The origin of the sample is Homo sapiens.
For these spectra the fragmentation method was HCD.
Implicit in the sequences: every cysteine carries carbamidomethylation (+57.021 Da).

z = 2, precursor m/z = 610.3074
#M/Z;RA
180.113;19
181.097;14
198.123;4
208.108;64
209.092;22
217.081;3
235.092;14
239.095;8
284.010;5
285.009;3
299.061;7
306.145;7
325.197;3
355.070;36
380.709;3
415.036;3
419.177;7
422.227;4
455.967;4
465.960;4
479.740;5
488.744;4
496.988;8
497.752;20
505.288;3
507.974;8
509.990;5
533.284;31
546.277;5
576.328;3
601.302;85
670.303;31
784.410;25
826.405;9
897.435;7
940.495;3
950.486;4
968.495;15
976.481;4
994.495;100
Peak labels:
235.09  y2 +TD
419.18  y4 +PS
670.30  y7 +PPG
826.41  y8 +R
897.44  y9 +A
994.50  y10 +P
497.75  y10^2
546.28  y11^2 +P
217.08  y2-H2O
976.48  y10-H2O
488.74  y10-H2O^2
208.11  b2-H2O
209.09  b2-NH3
306.15  b3-NH3
533.28  b5-NH3
784.41  b8-NH3
968.50  b10-NH3
198.12  a2
601.30  prec-H2O^2
325.20  int PAR
576.33  int PARPPG
Suggested sequence: QPPARPPGPSTD [0.99]
Monoisotopic mass: 1218.5993 Da
Error: +0.8 ppm
Explained intensity: 76%
Backbone bonds with an ion: 7 of 11
Source protein: G-patch domain and KOW motifs-containing protein (GPKOW, Q92917)
Location: 81-92
Protein's organism: Homo sapiens
Precursor neutral mass: 1218.600 Da
Residues whose order the peaks leave open: P6-G8, P9-S10, T11-D12